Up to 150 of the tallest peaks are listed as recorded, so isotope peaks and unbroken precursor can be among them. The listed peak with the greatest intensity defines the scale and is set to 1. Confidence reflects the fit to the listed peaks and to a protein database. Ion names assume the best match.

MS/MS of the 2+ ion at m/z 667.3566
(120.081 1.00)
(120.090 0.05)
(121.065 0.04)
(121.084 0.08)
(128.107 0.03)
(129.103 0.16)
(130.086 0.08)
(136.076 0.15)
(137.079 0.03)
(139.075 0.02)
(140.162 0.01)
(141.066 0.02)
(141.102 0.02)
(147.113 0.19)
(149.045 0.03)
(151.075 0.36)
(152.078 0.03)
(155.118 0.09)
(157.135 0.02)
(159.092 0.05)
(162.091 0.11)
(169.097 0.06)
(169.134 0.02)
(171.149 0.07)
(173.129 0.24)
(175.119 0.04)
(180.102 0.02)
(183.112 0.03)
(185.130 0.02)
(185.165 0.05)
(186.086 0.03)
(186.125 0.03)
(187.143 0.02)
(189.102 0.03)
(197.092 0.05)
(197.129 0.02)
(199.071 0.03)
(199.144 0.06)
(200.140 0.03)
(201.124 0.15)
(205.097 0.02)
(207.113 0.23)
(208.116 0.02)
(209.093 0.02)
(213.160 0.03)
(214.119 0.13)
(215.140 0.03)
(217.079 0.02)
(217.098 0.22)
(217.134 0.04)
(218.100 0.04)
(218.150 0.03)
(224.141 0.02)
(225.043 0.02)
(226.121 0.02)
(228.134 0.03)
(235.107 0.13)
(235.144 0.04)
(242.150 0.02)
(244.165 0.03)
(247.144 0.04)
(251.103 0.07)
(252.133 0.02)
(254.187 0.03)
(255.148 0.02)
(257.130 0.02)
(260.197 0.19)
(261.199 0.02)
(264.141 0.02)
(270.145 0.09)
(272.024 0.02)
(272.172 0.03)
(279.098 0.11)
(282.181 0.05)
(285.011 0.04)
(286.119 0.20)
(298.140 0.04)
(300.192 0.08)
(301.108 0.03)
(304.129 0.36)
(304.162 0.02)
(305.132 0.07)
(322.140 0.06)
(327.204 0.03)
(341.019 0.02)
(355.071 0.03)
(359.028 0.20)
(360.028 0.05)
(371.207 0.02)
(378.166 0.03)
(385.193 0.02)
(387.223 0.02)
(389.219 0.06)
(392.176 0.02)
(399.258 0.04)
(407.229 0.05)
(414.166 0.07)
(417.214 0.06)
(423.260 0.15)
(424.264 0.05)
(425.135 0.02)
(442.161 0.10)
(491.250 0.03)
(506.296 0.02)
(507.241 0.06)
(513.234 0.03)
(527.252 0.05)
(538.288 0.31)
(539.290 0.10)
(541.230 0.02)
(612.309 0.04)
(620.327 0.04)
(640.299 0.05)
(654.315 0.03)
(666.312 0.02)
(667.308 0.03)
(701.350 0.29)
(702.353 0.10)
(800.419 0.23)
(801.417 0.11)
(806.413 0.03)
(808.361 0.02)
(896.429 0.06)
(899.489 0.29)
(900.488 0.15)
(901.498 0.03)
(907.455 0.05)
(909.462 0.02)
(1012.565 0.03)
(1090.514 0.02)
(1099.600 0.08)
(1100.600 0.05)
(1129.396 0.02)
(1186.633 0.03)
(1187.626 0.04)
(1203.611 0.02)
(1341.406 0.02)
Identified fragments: 147.11: y1 | 260.20: y2 | 423.26: y3 | 538.29: y4 | 701.35: y5 | 800.42: y6 | 899.49: y7 | 1012.57: y8 | 1099.60: y9 | 1186.63: y10 | 235.11: b2 | 322.14: b3 | 129.10: y1-H2O | 130.09: y1-NH3 | 217.10: b2-H2O | 304.13: b3-H2O | 417.21: b4-H2O | 207.11: a2 | 171.15: int. VV-CO | 173.13: int. SI-CO | 183.11: int. SI-H2O | 185.17: int. IV-CO | 199.14: int. VV | 201.12: int. SI | 213.16: int. IV | 251.10: int. YN[Deamidated]-CO | 279.10: int. YN[Deamidated] | 282.18: int. SIV-H2O | 300.19: int. SIV | 378.17: int. VYN[Deamidated] | 387.22: int. SSIV | 399.26: int. SIVV | 442.16: int. YN[Deamidated]Y | 541.23: int. VYN[Deamidated]Y | 120.08: imm. F | 136.08: imm. Y | 121.08: imm. F iso1 | 137.08: imm. Y iso1 | 208.12: a2 iso1 | 218.10: b2-H2O iso1 | 261.20: y2 iso1 | 305.13: b3-H2O iso1 | 424.26: y3 iso1 | 539.29: y4 iso1 | 702.35: y5 iso1 | 801.42: y6 iso1 | 900.49: y7 iso1 | 901.50: y7 iso2 | 1100.60: y9 iso1
Matches: {"FSSIVVYN[Deamidated]YIK": "99%"}
Mods: deamidation on N8; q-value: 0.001; Stretches of unproven order: none

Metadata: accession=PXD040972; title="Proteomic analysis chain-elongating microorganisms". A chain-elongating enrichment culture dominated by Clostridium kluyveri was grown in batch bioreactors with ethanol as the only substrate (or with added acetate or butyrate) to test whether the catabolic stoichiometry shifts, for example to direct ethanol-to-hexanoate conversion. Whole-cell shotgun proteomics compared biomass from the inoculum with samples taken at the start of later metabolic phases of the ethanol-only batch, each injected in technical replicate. Experimental condition: organism: Clostridium kluyveri-dominated enrichment culture; material: cell pellet; medium: mineral medium. Enzymatic digestion was performed using trypsin. Data were collected with HCD fragmentation on Q Exactive.